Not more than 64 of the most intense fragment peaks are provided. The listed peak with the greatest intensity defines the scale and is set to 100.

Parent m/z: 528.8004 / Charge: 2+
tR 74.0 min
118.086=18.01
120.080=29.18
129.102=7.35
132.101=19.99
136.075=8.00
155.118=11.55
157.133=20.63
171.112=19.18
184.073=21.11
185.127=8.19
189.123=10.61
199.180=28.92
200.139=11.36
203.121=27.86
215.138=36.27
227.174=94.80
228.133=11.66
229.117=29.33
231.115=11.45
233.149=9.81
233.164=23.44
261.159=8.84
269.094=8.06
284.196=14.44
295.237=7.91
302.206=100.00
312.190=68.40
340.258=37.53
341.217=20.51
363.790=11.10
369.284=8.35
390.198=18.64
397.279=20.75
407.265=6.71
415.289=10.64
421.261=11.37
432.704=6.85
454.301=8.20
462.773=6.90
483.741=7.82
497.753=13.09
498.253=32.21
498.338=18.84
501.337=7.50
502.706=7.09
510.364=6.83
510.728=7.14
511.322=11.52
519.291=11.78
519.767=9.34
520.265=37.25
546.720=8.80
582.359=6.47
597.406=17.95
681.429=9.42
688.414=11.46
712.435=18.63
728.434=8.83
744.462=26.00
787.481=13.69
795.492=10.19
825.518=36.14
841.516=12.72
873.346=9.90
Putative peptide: LLGGLGLGEEV [70%] or NLLIQVEEV [15%] or LLGGLPESGTI [10%]
The fragments do not clearly separate these candidates.
Fragment matches (best match): 118.09 -> y1+, 199.18 -> a2+, 227.17 -> b2+, 229.12 -> y2-H2O+, 284.20 -> b3+, 341.22 -> b4+, 454.30 -> b5+, 511.32 -> b6+, 681.43 -> b8+
Likely co-fragmented peptide: VMLDVPIRL, 2+, precursor 528.32. Ions: 132.10 -> y1+, 231.12 -> b2+, 498.34 -> y4+, 597.41 -> y5+, 712.44 -> y6+, 825.52 -> y7+

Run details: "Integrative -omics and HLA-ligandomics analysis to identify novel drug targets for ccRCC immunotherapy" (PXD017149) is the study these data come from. The biological material was derived from Homo sapiens. Sample details: material: tumor tissue; clinical group: clear cell renal cell carcinoma; extract: HLA class I peptides (W6/32 immunoprecipitation). These peptides were analyzed without prior protease digestion. Mass spectrometer: LTQ Orbitrap. Fragmentation method: HCD.